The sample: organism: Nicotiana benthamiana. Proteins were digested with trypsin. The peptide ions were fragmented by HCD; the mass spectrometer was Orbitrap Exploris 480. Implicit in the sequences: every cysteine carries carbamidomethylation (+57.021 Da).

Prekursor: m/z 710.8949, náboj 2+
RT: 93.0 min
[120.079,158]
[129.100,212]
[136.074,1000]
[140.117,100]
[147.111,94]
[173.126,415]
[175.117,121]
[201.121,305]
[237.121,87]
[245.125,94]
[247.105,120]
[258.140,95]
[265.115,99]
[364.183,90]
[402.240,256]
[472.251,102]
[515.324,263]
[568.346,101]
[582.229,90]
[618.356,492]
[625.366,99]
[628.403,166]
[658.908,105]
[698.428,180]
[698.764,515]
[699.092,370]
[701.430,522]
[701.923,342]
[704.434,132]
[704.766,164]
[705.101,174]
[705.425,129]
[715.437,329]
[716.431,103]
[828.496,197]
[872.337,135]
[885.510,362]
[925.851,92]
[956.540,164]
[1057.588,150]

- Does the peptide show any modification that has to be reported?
  No reportable modification.

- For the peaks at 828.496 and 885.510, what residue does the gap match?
  The spacing comes out at 57.014. That corresponds to glycine (G), residue mass 57.021.

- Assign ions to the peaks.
  120.079: imm(F)
129.100: y1-H2O
136.074: imm(Y)
147.111: y1
173.126: a2
201.121: b2
237.121: internal-YT-CO
245.125: internal-PF
247.105: internal-YT-H2O
258.140: y2-NH3
265.115: internal-YT
364.183: b3
472.251: internal-PFVQ
618.356: y5
828.496: y7
885.510: y8
956.540: y9
1057.588: y10

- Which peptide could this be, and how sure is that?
  SLYTAGPLPFVQK
Probability: 99%

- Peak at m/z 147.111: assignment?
  The annotation at m/z 147.111 is y1, which stands for the last residue (K), charge 1+.